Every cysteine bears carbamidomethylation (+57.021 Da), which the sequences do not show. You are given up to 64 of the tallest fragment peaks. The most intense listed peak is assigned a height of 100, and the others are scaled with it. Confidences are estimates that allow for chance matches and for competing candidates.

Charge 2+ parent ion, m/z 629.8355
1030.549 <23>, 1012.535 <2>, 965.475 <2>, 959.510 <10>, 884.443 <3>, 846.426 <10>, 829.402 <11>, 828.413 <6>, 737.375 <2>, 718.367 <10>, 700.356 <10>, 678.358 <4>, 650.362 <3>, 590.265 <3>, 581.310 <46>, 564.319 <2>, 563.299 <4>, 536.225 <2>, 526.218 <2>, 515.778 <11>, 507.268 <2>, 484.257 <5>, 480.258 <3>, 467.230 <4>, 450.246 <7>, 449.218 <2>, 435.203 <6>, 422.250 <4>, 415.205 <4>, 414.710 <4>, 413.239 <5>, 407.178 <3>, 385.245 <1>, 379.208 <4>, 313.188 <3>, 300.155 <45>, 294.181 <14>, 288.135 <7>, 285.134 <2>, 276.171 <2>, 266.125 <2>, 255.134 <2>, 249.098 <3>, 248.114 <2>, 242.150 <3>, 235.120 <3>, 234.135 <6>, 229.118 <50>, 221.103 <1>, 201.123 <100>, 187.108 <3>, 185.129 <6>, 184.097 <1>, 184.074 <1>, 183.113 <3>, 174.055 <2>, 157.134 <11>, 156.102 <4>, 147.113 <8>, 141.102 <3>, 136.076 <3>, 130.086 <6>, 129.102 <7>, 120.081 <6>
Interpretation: DIAIQHPW(kyn)FK
Posterior probability: 0.90
Modified residues: oxidation to kynurenine on W8
Molecular formula: C60H87N15O15
Precursor mass error: +4.6 ppm
Explained intensity: 84%
Backbone bonds with an ion: 8 of 9
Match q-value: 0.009
Residues the ladder does not order: D1-I2
Ion assignments: a2 (201.123), b2 (229.118), y4 (581.310), b3 (300.155), y8 (1030.549), y2 (294.181), y6-NH3 (829.402), y8^2 (515.778), int(IA-CO) (157.134), y7 (959.510), y5 (718.367), y6 (846.426), y1 (147.113), y1-H2O (129.102), int(PW(kyn)) (288.135), int(AIQH) (450.246), int(IA) (185.129), imm(F) (120.081), y1-NH3 (130.086), int(PW(kyn)F) (435.203), b4 (413.239), y3 (484.257), y4-H2O (563.299), y3-NH3 (467.230), b6 (678.358), y6-NH3^2 (415.205), b7-H2O^2 (379.208), int(AIQ) (313.188), y7^2 (480.258), int(IQ) (242.150), int(HP) (235.120), a6 (650.362), y2-H2O (276.171), y8-NH3^2 (507.268), int(QH) (266.125), a4 (385.245)

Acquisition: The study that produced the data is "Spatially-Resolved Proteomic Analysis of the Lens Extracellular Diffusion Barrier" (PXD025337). The sample was taken from Bos taurus. The sample: material: lens cortex (laser capture microdissected). The peptides come from proteins digested with trypsin. Mass spectrometer: Q Exactive Plus. Fragmentation method: HCD.